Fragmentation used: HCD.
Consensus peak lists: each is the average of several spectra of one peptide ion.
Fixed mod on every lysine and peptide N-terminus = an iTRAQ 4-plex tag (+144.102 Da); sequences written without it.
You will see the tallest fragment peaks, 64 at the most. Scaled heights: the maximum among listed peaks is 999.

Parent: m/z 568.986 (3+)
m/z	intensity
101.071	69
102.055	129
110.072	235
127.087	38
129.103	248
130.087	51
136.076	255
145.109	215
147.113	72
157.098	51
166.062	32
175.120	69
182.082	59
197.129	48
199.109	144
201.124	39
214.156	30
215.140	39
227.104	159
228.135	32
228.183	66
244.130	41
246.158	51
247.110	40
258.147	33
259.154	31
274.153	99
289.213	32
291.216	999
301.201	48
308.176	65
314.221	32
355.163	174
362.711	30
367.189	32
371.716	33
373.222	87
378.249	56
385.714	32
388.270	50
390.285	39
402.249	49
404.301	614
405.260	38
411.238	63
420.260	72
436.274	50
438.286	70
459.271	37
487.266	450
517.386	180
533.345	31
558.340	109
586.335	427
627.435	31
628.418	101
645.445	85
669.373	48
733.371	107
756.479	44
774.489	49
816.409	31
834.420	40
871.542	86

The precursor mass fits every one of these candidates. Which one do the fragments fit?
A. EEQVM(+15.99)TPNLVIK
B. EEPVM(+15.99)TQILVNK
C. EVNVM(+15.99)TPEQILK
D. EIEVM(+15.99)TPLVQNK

EVNVM(+15.99)TPEQILK, candidate C. b and y ions that find a matching peak: 3 for A, 3 for B, 13 for C and 3 for D.

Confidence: 0.99
Peak labels: 291.216 y1 | 404.301 y2 | 487.266 b3 | 586.335 b4 | 145.109 tag ion | 517.386 y3 | 355.163 int(PEQ) | 227.104 int(PE) | 199.109 int(TP) | 102.055 imm(E) | 558.340 a4 | 733.371 b5 | 628.418 y4-NH3 | 274.153 b1 | 373.222 b2 | 871.542 y6 | 645.445 y4 | 101.071 imm(Q) | 246.158 a1 | 436.274 y6 2+ | 774.489 y5 | 669.373 b5-CH4SO | 756.479 y5-H2O | 834.420 b6 | 247.110 int(VM(+15.99)) | 459.271 a3 | 816.409 b6-H2O | 627.435 y4-H2O